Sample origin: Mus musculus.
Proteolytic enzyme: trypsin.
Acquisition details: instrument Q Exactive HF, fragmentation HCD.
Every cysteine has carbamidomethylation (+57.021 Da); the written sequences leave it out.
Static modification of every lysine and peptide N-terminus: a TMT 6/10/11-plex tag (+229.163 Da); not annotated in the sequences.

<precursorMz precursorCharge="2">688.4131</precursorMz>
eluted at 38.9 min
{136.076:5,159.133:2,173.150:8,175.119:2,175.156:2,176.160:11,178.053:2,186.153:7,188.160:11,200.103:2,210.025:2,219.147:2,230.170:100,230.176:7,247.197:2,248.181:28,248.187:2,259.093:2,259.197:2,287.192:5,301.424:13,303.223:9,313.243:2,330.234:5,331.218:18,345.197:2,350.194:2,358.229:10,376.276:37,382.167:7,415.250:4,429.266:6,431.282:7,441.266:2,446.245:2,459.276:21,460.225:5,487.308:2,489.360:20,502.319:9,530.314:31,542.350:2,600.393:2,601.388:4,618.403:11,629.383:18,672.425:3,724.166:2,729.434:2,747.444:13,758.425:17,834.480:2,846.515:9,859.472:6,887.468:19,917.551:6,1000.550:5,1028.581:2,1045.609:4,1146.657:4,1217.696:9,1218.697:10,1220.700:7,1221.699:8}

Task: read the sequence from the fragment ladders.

The precursor ion (m/z 688.4131, charge 2+) has a neutral mass of 1374.812 Da.

The y-ion series, read from the C-terminus, with a start of 19.018 (water plus a proton):
y1 376.276: +357.258 = K(+229.16)
y2 489.360: +113.084 = L/I
y3 618.403: +129.043 = E
y4 747.444: +129.041 = E
y5 846.515: +99.071 = V
y6 917.551: +71.036 = A
y7 1045.609: +128.058 = Q
Interval from the last y ion to the full peptide (MH+): 330.21 = T with the terminal +229.16

From a start of one proton (1.007), the b ions read from the N-terminal end:
b1 331.218: +330.211 = T with the terminal +229.16
b2 459.276: +128.058 = Q
b3 530.314: +71.038 = A
b4 629.383: +99.069 = V
b5 758.425: +129.042 = E
b6 887.468: +129.043 = E
b7 1000.550: +113.082 = L/I
Gap between the last b ion and the whole peptide (MH+, less water): 357.26 = K(+229.16)

The match is the peptide TQAVEELK. Its calculated mass is 1374.812 Da. Note that the steps do not separate L from I.

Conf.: near certain
Fragment annotation: {"internal QA": 200.103, "tag ion": 230.170, "internal EE": 259.093, "a1": 303.223, "b1": 331.218, "y1": 376.276, "y5-NH3++": 415.250, "a2": 431.282, "b2-H2O": 441.266, "b2": 459.276, "y2": 489.360, "a3": 502.319, "b3": 530.314, "y3-H2O": 600.393, "a4": 601.388, "y3": 618.403, "b4": 629.383, "y4-H2O": 729.434, "y4": 747.444, "b5": 758.425, "y5": 846.515, "a6": 859.472, "b6": 887.468, "y6": 917.551, "b7": 1000.550, "y7-NH3": 1028.581, "y7": 1045.609}